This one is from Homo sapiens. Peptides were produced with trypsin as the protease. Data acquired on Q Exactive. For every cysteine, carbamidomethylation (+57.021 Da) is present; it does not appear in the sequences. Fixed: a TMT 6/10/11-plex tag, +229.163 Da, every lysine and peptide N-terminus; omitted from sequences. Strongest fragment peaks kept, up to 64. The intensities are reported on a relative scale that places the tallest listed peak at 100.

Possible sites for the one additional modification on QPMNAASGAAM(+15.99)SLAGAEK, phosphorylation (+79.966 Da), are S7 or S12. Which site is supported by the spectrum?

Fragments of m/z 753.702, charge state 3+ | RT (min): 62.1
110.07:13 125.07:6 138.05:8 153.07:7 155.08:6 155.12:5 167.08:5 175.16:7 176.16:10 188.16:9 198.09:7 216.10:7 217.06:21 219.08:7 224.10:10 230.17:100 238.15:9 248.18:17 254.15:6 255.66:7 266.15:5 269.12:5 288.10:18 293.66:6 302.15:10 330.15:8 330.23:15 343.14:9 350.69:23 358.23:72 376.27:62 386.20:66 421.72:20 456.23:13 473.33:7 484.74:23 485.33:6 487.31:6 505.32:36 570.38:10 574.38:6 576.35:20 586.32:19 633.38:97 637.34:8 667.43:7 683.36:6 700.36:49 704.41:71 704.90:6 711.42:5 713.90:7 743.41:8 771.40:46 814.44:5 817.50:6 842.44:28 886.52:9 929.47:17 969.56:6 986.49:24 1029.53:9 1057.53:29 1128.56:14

Localization to S12 is in line with b7 at 929.47, b8 at 986.49 and b9 at 1057.53; localization to S7 is not. Modified at S12: QPMNAASGAAM(+15.99)S(+79.97)LAGAEK.

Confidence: near certain
Matched peaks:
198.09: ASG-H2O internal
216.10: ASG internal
219.08: AM(+15.99) internal
230.17: intact tag
330.23: a1
343.14: PMN internal
358.23: b1
376.27: y1
487.31: y2-H2O
505.32: y2
576.35: y3
586.32: b3
633.38: y4
700.36: b4
704.41: y5
743.41: a5
771.40: b5
814.44: a6
817.50: y6
842.44: b6
886.52: y7-H3PO4
929.47: b7
986.49: b8
1029.53: a9
1057.53: b9
1128.56: b10